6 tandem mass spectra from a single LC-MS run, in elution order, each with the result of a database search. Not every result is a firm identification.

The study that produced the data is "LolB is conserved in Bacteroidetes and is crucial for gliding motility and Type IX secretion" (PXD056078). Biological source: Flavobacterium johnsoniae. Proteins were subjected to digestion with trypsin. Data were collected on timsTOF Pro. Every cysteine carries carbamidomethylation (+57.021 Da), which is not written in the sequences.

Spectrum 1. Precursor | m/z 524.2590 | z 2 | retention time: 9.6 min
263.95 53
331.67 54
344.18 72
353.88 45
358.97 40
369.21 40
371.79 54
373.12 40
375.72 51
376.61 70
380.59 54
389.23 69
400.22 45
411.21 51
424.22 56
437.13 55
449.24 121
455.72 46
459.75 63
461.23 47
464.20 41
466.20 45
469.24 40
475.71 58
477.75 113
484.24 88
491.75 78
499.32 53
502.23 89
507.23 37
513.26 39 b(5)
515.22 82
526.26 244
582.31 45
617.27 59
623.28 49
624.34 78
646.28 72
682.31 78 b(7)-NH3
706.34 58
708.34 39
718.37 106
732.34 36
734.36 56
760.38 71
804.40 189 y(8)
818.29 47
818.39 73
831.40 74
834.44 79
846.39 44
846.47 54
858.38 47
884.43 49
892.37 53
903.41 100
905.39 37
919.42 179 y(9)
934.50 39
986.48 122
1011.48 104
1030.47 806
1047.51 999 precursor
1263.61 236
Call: KDATPEGMAK
Probability: 50%

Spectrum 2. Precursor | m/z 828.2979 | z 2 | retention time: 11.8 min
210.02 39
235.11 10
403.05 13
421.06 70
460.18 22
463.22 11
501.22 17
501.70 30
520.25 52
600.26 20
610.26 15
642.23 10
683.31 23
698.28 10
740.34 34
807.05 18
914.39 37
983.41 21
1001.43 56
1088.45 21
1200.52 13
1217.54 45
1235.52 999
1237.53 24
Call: unassigned

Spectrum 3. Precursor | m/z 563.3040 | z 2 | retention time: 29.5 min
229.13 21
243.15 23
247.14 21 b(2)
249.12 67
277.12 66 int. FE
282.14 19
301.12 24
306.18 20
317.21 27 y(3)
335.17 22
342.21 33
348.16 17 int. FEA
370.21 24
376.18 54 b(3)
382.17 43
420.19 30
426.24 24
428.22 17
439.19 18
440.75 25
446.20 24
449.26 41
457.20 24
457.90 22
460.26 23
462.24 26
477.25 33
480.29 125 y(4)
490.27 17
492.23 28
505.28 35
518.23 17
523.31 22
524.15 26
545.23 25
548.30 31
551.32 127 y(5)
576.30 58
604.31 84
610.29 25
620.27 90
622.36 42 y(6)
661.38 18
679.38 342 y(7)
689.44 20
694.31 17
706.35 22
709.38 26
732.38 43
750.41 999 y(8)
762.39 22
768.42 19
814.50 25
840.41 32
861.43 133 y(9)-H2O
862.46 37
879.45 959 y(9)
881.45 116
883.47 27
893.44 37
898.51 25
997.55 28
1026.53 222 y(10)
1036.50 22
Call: VFEAGAAYGIK
Probability: 90%
Residues whose order the peaks leave open: G9-K11

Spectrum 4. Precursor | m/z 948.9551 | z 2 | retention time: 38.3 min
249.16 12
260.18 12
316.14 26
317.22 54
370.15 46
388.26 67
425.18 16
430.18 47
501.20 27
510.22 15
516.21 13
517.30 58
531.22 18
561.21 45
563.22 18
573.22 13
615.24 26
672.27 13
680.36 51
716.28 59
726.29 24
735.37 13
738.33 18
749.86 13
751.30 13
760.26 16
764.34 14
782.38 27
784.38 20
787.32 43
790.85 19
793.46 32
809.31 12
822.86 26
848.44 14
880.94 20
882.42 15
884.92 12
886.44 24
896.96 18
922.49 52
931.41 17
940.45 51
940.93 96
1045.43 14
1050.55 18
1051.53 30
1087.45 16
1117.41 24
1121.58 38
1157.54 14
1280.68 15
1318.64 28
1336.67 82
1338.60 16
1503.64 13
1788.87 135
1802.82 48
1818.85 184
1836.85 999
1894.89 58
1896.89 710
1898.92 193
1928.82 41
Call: none found

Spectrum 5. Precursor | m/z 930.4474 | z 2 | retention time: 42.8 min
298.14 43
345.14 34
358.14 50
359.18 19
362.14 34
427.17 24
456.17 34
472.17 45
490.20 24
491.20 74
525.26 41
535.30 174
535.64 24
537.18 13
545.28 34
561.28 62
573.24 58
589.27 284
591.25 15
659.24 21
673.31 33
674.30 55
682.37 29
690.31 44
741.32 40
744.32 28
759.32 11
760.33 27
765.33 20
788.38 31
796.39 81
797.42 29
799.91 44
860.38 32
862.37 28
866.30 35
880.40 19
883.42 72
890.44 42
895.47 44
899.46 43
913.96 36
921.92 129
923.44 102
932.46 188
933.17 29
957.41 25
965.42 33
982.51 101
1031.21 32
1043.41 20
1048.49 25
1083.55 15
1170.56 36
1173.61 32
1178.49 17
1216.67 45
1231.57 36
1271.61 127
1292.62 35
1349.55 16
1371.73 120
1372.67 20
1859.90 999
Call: not identified

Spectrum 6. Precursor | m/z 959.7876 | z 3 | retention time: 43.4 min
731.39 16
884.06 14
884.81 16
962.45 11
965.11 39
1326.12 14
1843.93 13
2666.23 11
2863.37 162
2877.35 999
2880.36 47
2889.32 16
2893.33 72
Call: no confident match